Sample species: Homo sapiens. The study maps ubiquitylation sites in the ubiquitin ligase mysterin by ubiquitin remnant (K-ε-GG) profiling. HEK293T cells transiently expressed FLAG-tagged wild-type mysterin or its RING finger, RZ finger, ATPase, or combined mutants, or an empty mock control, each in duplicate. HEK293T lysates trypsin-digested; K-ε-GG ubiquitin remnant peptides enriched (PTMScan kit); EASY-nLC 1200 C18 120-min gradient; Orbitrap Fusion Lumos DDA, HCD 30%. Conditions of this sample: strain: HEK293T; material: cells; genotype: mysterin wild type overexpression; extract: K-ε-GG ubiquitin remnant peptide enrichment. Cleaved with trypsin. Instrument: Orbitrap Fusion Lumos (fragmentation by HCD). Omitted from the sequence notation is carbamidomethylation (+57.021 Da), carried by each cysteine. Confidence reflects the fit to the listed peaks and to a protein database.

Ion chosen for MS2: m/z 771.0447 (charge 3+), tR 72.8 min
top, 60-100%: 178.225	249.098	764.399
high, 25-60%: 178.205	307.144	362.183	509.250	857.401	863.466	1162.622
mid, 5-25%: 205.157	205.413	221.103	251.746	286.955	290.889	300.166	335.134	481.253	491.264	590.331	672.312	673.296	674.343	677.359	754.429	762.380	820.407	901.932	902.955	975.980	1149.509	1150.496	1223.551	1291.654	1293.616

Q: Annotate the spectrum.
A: y2 +CK = 307.14, y4 +AL = 491.26, y5 +V = 590.33, y6 +S = 677.36, y7 +S = 764.40, y8 +V = 863.47, y10 +GK(gg) = 1162.62, y11 +E = 1291.65, y14++ +GQY = 820.41, y15++ +Y = 901.93, b2 +(pyro)-QH = 249.10, b3 +L = 362.18, b4 +F = 509.25, b5 +Y = 672.31, b7 +GQ = 857.40, b9 +YE = 1149.51, a2 = 221.10, a4 = 481.25, int. GK(gg) = 300.17

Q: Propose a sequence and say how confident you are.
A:
- (pyro)-QHLFYGQYEGK(gg)VSSVALCK (prob. 0.99)

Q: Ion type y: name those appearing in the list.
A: y2, y4, y5, y6, y7, y8, y10, y11, y14 and y15.

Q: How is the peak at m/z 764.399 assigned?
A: Assignment for m/z 764.399: y7, i.e. the last 7 residues (SSVALCK), charge 1+.

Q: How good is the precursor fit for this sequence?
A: Error in ppm: +0.9 (calculated m/z 771.0440).